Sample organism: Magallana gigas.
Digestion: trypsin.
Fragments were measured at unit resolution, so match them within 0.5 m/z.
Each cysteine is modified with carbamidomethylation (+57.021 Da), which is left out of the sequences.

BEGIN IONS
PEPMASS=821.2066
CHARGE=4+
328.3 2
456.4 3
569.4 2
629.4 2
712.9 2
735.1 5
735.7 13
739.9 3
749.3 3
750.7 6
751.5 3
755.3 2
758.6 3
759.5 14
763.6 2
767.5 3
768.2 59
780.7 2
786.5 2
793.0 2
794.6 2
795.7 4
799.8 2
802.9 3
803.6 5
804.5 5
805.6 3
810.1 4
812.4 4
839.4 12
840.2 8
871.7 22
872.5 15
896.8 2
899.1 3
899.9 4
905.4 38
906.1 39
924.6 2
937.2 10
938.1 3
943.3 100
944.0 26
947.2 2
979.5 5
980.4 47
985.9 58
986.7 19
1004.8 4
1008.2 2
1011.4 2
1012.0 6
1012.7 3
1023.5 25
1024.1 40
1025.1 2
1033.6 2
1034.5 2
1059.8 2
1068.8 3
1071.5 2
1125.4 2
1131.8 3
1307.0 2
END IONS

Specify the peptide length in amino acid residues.
29 amino acid residues.

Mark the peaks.
629.4 y6, 758.6 y7 +E, 947.2 y17++, 1004.8 y18++ +D, 1068.8 y19++ +K, 1125.4 y20++ +I, 839.4 y22+++ +HE, 1307.0 y23++ +P, 905.4 y24+++ +T, 943.3 y25+++ +I, 985.9 y26+++ +Q, 1023.5 y27+++ +L, 328.3 b3 +DVL, 456.4 b4 +Q, 569.4 b5 +I, 767.5 b7 +TP, 1033.6 b9 +HE, 871.7 y8 or y23+++, 937.2 y25-H2O+++ or y25-NH3+++, 980.4 b17-H2O++ or b17-NH3++

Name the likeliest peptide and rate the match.
DVLQITPHEIKDTLIEMAYSLIEAGLIKK
Probability correct: 99%

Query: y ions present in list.
y6, y7, y17, y18, y19, y20, y22, y23, y24, y25, y26 and y27.